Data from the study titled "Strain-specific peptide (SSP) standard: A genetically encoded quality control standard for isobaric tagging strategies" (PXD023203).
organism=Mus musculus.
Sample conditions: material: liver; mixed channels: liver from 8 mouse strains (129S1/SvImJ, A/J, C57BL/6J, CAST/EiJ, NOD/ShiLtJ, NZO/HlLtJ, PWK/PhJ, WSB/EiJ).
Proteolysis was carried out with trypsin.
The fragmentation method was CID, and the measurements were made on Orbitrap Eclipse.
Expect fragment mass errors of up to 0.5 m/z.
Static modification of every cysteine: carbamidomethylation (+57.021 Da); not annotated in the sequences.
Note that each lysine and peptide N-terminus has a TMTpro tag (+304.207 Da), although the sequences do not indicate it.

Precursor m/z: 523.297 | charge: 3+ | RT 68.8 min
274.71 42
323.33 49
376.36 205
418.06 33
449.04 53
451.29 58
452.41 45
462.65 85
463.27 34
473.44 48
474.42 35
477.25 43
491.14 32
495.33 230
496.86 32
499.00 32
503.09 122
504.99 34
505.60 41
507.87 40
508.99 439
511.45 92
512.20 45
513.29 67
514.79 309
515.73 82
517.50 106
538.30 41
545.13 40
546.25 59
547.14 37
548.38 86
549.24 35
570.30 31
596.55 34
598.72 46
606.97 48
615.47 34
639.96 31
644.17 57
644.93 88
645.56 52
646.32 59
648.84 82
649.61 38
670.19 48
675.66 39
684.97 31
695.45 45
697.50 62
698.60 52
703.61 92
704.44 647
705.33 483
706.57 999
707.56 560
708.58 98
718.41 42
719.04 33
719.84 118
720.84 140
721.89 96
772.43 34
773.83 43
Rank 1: no peptide assigned